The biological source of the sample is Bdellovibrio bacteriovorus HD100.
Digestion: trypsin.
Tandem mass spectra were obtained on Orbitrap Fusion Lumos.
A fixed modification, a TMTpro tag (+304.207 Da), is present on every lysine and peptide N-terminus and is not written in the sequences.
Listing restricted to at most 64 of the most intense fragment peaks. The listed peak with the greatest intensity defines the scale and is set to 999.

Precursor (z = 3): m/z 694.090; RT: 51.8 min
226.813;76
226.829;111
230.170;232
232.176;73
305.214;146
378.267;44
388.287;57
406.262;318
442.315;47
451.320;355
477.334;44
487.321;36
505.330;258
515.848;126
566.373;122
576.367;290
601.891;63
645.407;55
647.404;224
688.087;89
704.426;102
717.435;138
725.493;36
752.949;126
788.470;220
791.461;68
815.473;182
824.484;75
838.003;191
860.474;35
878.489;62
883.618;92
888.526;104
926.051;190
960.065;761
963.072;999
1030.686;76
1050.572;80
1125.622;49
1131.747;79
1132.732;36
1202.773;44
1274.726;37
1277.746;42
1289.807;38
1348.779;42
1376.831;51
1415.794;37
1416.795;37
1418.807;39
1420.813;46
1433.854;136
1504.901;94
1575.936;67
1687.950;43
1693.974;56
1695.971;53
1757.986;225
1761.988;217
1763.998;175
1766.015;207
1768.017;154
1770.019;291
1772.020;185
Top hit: TVAAGSSATFKK (almost certain)
Modifications: only the fixed ones
Molecular formula: C75[13C]21H161N17[15N]6O26
Intensity explained: 47%
Backbone bonds with an ion: 11 of 11
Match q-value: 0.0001
Protein match: Molybdopterin oxidoreductase, iron-sulfur binding subunit (hmoA, Q6MML9)
Residues: 717-728
Organism: Bdellovibrio bacteriovorus
Precursor neutral mass: 2079.248 Da
Assignments:
305.214,whole tag
378.267,a1
406.262,b1
442.315,y2 2+
451.320,y1
477.334,a2
487.321,b2-H2O
505.330,b2
515.848,y3 2+
566.373,y4 2+
576.367,b3
601.891,y5 2+
645.407,y6 2+
647.404,b4
688.087,precursor-H2O 3+
704.426,b5
717.435,y8 2+
752.949,y9 2+
788.470,y10 2+
791.461,b6
815.473,b11 2+
838.003,y11 2+
860.474,b7-H2O
878.489,b7
883.618,y2
1030.686,y3
1050.572,b9
1131.747,y4
1202.773,y5
1289.807,y6
1376.831,y7
1433.854,y8
1504.901,y9
1575.936,y10